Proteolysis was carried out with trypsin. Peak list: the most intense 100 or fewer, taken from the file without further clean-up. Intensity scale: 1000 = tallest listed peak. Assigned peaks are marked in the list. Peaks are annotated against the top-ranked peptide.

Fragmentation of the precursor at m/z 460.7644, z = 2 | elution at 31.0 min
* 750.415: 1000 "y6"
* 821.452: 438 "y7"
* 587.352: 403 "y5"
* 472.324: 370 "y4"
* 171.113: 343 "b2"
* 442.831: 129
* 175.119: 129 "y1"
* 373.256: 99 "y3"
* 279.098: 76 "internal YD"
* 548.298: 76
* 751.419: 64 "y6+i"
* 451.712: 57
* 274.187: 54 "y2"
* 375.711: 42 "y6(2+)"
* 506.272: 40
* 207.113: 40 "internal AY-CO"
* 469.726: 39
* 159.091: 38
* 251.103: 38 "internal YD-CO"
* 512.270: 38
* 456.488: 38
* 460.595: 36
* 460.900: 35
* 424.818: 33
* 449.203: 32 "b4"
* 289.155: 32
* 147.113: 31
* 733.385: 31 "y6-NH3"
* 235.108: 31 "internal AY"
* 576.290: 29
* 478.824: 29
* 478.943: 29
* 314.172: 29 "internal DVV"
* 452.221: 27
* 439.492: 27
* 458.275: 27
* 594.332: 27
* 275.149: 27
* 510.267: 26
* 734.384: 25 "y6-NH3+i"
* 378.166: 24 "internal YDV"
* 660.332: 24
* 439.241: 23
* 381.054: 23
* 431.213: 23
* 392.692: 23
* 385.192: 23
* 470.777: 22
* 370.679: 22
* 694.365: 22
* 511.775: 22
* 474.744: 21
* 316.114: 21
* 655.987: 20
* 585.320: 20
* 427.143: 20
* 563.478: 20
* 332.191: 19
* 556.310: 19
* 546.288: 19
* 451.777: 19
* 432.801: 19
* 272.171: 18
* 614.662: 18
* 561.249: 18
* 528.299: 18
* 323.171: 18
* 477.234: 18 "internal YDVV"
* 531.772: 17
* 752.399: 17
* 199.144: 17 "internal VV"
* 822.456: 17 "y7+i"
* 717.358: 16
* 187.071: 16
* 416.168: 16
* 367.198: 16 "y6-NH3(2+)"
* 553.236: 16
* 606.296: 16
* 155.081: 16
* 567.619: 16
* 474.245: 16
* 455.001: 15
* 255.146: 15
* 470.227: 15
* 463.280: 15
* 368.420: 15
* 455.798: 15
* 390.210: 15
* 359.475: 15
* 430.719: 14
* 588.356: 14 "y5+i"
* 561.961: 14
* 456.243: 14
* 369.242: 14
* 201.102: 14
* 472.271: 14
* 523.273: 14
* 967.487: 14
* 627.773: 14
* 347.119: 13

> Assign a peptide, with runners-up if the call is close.
VAYDVVVR
Assignment confidence: very strong, 99%

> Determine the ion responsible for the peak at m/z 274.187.
m/z 274.187: y2, the last 2 residues (VR), charge 1+.

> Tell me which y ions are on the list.
y1, y2, y3, y4, y5, y6 and y7.

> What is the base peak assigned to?
m/z 750.415: y6, the last 6 residues (YDVVVR), charge 1+.

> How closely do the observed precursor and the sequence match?
From the calculated m/z, 460.7636, an error of +1.7 ppm follows.